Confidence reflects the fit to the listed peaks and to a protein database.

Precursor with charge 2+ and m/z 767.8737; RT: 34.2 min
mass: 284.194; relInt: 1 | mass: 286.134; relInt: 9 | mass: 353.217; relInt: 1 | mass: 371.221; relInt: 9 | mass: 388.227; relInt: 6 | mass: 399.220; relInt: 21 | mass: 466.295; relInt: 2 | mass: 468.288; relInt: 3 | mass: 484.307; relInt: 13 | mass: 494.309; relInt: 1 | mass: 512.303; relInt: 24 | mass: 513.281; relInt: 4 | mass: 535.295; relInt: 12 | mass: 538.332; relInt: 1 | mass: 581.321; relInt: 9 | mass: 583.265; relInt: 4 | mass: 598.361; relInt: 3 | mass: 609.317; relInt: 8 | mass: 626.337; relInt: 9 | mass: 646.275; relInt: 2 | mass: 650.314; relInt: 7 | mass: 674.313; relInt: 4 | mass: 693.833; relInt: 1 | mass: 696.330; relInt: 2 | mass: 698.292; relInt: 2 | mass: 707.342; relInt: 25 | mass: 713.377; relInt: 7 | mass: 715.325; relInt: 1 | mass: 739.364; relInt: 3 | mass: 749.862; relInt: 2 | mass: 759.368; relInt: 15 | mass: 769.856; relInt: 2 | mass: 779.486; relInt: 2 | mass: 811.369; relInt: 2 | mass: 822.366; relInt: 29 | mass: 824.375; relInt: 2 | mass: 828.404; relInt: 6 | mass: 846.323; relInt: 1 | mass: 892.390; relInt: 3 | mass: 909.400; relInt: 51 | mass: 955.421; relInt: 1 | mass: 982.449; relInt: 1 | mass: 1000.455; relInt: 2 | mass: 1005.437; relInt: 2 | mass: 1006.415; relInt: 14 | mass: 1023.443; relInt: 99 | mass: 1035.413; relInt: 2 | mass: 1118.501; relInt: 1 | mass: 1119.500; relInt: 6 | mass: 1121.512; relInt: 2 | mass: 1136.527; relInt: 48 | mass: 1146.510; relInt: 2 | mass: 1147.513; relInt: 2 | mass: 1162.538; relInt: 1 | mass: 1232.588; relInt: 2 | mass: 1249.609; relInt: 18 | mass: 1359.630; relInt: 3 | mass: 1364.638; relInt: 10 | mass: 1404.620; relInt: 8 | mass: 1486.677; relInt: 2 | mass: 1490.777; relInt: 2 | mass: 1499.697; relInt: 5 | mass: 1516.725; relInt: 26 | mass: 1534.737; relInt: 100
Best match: GLDLLNSDGDFGGVR
Match probability: 0.99
Mods: none
Elemental formula: C65H103N19O24
Calculated monoisotopic mass: 1533.7423 Da
Precursor mass error: -6.2 ppm
Matched intensity: 82%
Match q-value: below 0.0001
Observed mass: 1533.733 Da
Matched peaks:
388.227,y4+
535.295,y5+
650.314,y6+
707.342,y7+
822.366,y8+
909.400,y9+
1023.443,y10+
1136.527,y11+
1249.609,y12+
1364.638,y13+
739.364,y14++
286.134,b3+
399.220,b4+
512.303,b5+
713.377,b7+
828.404,b8+
1000.455,b10+
1147.513,b11+
1005.437,y10-H2O+
1006.415,y10-NH3+
1119.500,y11-NH3+
1232.588,y12-NH3+
674.313,y13-NH3++
609.317,b6-NH3+
811.369,b8-NH3+
982.449,b10-H2O+
484.307,a5+
759.368,prec-NH3++
1534.737,prec+

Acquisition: Sample organism: Periconia digitata. Conditions of this sample: strain: Y3 (CNCM I-4278); material: mycelium. Cleavage enzyme: trypsin. Spectra from timsTOF Pro.